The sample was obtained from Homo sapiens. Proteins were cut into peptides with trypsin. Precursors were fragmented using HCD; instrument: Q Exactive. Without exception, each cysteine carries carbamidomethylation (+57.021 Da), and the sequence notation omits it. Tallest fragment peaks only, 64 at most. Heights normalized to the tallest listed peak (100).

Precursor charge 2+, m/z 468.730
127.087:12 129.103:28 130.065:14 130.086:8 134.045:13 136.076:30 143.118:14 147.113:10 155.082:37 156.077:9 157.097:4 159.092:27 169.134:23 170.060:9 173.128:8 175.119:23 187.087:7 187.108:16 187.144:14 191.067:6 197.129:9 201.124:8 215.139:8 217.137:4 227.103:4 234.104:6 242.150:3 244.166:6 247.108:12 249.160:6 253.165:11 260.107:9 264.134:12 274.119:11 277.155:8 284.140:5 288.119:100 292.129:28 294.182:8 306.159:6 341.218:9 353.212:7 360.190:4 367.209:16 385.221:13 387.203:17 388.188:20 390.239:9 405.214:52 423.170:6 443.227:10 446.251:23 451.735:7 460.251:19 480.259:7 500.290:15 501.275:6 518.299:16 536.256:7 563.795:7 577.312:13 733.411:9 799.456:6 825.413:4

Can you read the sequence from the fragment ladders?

The neutral mass calculated from the precursor m/z 468.730 and charge 2+ is 935.445 Da.

Here is the y series, read from the C-terminus and starting from water plus a proton (19.018):
y1 134.045: +115.027 = D
y2 191.067: +57.022 = G
y3 288.119: +97.052 = P
Whole peptide (MH+) minus the last y ion: 648.33 = a stretch of undetermined residues

b-ion ladder, read starting at the N-terminus, from a single proton (1.007):
b2 292.129: +291.122 = possibly Q + Y
b3 405.214: +113.085 = L/I
b4 518.299: +113.085 = L/I

b 518.299 plus y 288.119 differs from the neutral mass plus two protons by 131.04 = M

Together the steps give [291.122]LLMPGD, with each open stretch written as its mass. L = Leu or Ile.

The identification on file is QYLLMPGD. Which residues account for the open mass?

QY weighs 291.122, for the gap of 291.122.
Its calculated mass is 935.442 Da, and the precursor gives 935.445.

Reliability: secure, 99%
Peaks accounted for: {"134.045": "y1+", "136.076": "Y immonium", "191.067": "y2+", "264.134": "a2+", "274.119": "b2-H2O+", "288.119": "y3+", "292.129": "b2+", "387.203": "b3-H2O+", "388.188": "b3-NH3+", "390.239": "int. YLL", "405.214": "b3+", "500.290": "b4-H2O+", "501.275": "b4-NH3+", "518.299": "b4+"}